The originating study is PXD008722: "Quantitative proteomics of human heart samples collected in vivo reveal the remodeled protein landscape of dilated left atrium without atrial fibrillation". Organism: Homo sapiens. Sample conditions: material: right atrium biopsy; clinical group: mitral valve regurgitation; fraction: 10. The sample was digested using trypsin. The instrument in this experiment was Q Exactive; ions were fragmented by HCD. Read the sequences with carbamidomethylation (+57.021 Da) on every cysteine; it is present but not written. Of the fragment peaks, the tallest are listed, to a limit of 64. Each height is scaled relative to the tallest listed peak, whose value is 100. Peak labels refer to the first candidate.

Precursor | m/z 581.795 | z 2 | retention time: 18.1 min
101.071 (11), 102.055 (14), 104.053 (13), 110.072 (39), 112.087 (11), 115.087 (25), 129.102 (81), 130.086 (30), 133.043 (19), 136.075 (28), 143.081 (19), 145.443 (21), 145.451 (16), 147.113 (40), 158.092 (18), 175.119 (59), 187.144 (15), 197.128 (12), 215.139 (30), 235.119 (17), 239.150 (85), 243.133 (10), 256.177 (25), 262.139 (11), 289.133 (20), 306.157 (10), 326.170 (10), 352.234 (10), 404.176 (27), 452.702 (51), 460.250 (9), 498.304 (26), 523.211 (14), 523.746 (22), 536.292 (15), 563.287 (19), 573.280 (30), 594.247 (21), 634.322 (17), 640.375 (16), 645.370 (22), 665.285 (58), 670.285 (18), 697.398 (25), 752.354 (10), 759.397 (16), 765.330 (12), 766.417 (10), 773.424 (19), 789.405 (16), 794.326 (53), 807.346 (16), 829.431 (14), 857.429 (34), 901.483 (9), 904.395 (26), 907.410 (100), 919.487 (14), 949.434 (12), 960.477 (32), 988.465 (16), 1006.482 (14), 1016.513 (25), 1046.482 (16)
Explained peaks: {"175.119": "y(1) +R", "306.157": "y(2) +M", "523.211": "y(4) +GC", "594.247": "y(5) +A", "665.285": "y(6) +A", "794.326": "y(7) +E", "907.410": "y(8) +I", "256.177": "b(2) +VR", "498.304": "b(4) +IE", "640.375": "b(6) +AA", "697.398": "b(7) +G", "857.429": "b(8) +C", "988.465": "b(9) +M", "158.092": "y(1)-NH3", "289.133": "y(2)-NH3", "1046.482": "y(9)-NH3", "523.746": "y(9)-NH3++", "239.150": "b(2)-NH3", "352.234": "b(3)-NH3", "829.431": "a(8)", "960.477": "a(9)", "573.280": "p-NH3++", "115.087": "AA-CO internal", "143.081": "AA internal", "215.139": "IE-CO internal", "243.133": "IE internal", "102.055": "immonium E", "104.053": "immonium M", "112.087": "immonium R-NH3", "133.043": "immonium C(cam)"}
Peptide candidates: {"VRIEAAGCMR": "secure"}
Formula: C46H83N17O14S2 | Theoretical neutral mass: 1161.5747 Da | Intensity explained: 54% | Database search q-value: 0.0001 | Measured neutral mass: 1161.575 Da | Order not fixed by the main ion series: V1-R2